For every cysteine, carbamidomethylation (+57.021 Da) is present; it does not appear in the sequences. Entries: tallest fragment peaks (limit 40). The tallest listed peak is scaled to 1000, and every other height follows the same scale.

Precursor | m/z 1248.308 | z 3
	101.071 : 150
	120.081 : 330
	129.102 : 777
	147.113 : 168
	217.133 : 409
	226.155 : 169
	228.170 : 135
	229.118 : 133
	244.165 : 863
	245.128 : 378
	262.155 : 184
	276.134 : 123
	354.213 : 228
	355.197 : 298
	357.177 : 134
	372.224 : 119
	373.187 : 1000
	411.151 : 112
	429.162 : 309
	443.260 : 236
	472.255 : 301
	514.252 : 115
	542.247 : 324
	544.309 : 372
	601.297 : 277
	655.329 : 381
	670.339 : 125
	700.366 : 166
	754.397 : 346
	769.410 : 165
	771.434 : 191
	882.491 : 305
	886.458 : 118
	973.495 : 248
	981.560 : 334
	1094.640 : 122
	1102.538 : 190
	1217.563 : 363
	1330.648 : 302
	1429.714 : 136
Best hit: VKPDSEILVIENGTAFPFQVEVLDESDNITAQPK [99%]
Theoretical neutral mass: 3741.8989 Da | Matched intensity: 92% | Cleavages seen: 17 of 33 | Source protein: Structural maintenance of chromosomes flexible hinge domain-containing protein 1 (SMCHD1, A6NHR9) | Organism: Homo sapiens | Neutral mass: 3741.902 Da | Order not shown by the fragments: V1-K2, P3-I7, E11-E21, N28-I29
Ions assigned: 101.07 immonium Q, 120.08 immonium F, 129.10 y1-H2O, 147.11 y1, 217.13 internal-FP-CO, 226.16 y2-H2O, 228.17 b2, 229.12 internal-VE, 244.17 y2, 245.13 internal-FP, 276.13 internal-FQ, 354.21 y3-H2O, 355.20 y3-NH3, 357.18 internal-IEN, 372.22 y3, 373.19 internal-PFQ, 429.16 internal-PDSE, 443.26 y4, 472.26 internal-PFQV, 542.25 internal-PDSEI, 544.31 y5, 601.30 internal-PFQVE, 655.33 internal-PDSEIL, 700.37 internal-PFQVEV, 769.41 b7, 771.43 y7, 882.49 b8, 886.46 y8, 973.50 y9, 981.56 b9, 1094.64 b10, 1102.54 y10, 1217.56 y11, 1330.65 y12, 1429.71 y13

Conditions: The sample analysed here came from Homo sapiens. Experimental condition: material: peripheral blood mononuclear cells; treatment: inflammatory stimulation; extract: nuclear proteins; method: Q Exactive LC-MS/MS. For digestion, trypsin was used. MS/MS fragmentation: HCD.